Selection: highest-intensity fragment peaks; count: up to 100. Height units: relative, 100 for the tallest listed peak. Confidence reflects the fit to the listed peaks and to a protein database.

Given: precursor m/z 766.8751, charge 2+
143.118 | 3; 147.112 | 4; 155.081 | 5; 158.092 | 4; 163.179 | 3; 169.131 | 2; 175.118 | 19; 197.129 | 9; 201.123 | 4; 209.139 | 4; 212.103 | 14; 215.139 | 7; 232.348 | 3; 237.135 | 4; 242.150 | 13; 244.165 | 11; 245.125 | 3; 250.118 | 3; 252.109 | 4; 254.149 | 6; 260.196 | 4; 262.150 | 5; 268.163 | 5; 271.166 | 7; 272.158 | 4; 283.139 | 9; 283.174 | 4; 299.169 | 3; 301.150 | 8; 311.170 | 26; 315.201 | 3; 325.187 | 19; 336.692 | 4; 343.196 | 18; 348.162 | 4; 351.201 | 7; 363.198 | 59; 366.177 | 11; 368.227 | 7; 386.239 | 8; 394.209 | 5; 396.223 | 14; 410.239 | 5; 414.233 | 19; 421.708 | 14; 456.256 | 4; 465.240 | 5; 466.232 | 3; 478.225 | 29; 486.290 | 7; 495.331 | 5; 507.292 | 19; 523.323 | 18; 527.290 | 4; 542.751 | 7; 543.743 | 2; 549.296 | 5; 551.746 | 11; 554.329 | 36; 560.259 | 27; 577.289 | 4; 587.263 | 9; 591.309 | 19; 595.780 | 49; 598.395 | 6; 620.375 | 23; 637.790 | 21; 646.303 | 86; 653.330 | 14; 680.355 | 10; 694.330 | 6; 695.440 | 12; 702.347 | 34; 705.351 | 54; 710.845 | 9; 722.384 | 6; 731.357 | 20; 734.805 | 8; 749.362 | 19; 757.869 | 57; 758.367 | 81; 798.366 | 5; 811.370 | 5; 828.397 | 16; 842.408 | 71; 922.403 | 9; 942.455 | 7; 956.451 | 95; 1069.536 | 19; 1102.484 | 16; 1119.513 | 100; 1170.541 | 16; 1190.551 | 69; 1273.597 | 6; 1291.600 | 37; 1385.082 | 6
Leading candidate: AGLTAYNHNLDTSR [99%]
Modifications: none
Chemical formula: C64H101N21O23
Calculated mass: 1531.7379 Da
Precursor error: -1.5 ppm
Share of listed intensity explained: 71%
Bonds covered: 12 of 13
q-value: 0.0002
Neutral mass: 1531.736 Da
Assignments: y1 at 175.118; y2 at 262.150; y3 at 363.198; y4 at 478.225; y5 at 591.309; y6 at 705.351; y7 at 842.408; y7++ at 421.708; y8 at 956.451; y9 at 1119.513; y9++ at 560.259; y10 at 1190.551; y10++ at 595.780; y11 at 1291.600; y11++ at 646.303; y13++ at 731.357; b3 at 242.150; b4 at 343.196; b5 at 414.233; b8 at 828.397; b11 at 1170.541; y1-NH3 at 158.092; y2-NH3 at 245.125; y9-NH3 at 1102.484; y9-NH3++ at 551.746; y10-NH3++ at 587.263; y11-H2O at 1273.597; y11-NH3++ at 637.790; y12-NH3++ at 694.330; b4-H2O at 325.187; b5-H2O at 396.223; b8-NH3 at 811.370; a4 at 315.201; a5 at 386.239; precursor-H2O++ at 757.869; precursor-NH3++ at 758.367; int(LT-H2O) at 197.129; int(LT) at 215.139; int(NH) at 252.109; int(GLT-H2O) at 254.149; int(GLT) at 272.158

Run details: Taxon: Arabidopsis thaliana. Experimental condition: material: cell suspension culture; extract: GSrhino affinity purification, on-bead digest. The enzyme used for digestion was trypsin. Run on Q Exactive.